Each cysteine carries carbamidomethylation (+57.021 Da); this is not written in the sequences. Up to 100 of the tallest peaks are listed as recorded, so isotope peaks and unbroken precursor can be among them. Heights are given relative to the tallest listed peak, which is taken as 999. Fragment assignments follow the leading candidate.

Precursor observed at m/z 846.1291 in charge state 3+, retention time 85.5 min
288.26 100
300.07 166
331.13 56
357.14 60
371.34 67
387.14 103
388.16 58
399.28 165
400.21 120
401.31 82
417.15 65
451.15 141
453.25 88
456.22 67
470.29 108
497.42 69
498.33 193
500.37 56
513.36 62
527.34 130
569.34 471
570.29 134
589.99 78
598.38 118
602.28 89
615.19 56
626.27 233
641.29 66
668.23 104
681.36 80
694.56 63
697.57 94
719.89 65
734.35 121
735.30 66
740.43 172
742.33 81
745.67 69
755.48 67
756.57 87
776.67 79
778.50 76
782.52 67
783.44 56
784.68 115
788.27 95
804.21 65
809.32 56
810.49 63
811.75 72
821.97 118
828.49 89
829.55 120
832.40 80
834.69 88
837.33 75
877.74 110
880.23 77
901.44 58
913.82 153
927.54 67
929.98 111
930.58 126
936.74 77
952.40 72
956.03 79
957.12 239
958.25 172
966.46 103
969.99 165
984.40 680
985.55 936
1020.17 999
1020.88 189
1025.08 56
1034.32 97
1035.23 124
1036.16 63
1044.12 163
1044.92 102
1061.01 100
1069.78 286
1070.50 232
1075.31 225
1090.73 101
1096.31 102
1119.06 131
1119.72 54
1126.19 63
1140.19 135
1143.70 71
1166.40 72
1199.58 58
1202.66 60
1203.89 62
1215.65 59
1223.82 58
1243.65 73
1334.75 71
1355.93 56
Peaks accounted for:
913.82,y18++
969.99,y19++
1034.32,y21++
1090.73,y22++
1140.19,y23++
357.14,b3+
470.29,b4+
527.34,b5+
598.38,b6+
782.52,b8+
877.74,b18++
513.36,y5-H2O+
966.46,y9-NH3+
453.25,b4-NH3+
Likeliest peptide: EQVLGAIANFGGAIVLVTHDEGAVR (very likely)
Chemical formula: C112H182N32O35; Monoisotopic mass: 2535.3445 Da; Error: +8.2 ppm; Share of listed intensity explained: 12%; Bonds covered: 8 of 24; Measured neutral mass: 2535.365 Da

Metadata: organism=Cutibacterium granulosum DSM 20700. Digestion of the proteins employed trypsin. MS2 spectra: CID, acquired on Orbitrap Fusion Lumos. The fragment scans are low resolution (about ±0.5 m/z).